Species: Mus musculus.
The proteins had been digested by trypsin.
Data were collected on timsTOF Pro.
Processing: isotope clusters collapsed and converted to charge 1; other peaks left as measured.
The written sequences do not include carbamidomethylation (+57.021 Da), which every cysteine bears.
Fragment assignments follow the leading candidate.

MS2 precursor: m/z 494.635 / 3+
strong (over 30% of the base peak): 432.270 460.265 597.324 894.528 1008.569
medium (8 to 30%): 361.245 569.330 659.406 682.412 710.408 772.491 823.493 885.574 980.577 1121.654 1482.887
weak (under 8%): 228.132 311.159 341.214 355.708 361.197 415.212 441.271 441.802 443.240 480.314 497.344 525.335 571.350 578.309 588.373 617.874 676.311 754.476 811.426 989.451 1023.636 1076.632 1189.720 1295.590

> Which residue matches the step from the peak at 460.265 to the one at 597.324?
Taking the difference yields 137.059, in agreement with histidine (H), residue mass 137.059.

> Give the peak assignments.
- 361.245: y3
- 588.373: y5
- 659.406: y6
- 772.491: y7
- 885.574: y8
- 361.197: b3
- 460.265: b4
- 597.324: b5
- 710.408: b6
- 355.708: b6++
- 823.493: b7
- 894.528: b8
- 1008.569: b9
- 1121.654: b10
- 617.874: b11++
- 754.476: y7-H2O
- 443.240: b4-NH3
- 432.270: a4
- 569.330: a5
- 682.412: a6
- 980.577: a9
- 228.132: int. NI

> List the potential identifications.
RGFVHLLANILTK
Confidence: confident, 99%

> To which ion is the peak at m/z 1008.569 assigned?
Assignment for m/z 1008.569: b9, i.e. the first 9 residues (RGFVHLLAN), charge 1+.

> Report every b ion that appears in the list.
b3, b4, b5, b6, b7, b8, b9, b10 and b11.